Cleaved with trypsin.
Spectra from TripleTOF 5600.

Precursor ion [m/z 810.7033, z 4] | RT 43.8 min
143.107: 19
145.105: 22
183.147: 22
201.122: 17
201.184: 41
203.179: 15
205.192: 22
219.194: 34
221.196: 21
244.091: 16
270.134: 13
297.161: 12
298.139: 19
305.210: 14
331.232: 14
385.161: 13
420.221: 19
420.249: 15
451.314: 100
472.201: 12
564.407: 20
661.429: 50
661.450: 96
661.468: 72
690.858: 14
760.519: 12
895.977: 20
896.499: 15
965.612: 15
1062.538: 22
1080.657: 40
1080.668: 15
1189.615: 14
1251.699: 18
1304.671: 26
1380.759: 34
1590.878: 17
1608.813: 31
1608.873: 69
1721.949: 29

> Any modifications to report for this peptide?
Yes, the following: an iTRAQ 8-plex tag on the N-terminus, an iTRAQ 8-plex tag on K2 and an iTRAQ 8-plex tag on K21.

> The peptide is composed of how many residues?
A total of 21 residues.

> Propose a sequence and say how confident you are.
1. (+304.21)-DK(+304.21)LDGNELDLSLSDLNEVPIK(+304.21) (almost certain)

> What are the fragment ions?
y1 (451.31), y3 (661.45), b9 (1608.87), b4 (1080.66), b7 (1380.76), b10 (1721.95), b11-H2O++ (895.98), y2 (564.41), b6 (1251.70), b9-H2O (1590.88), internal LS (201.12), internal NE (244.09), b11-NH3++ (896.50), b3 (965.61), intact tag (305.21), y3++ (331.23), y4 (760.52), internal NELD (472.20)

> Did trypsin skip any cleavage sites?
The peptide has 1, after K2.

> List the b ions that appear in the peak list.
b3, b4, b6, b7, b9 and b10.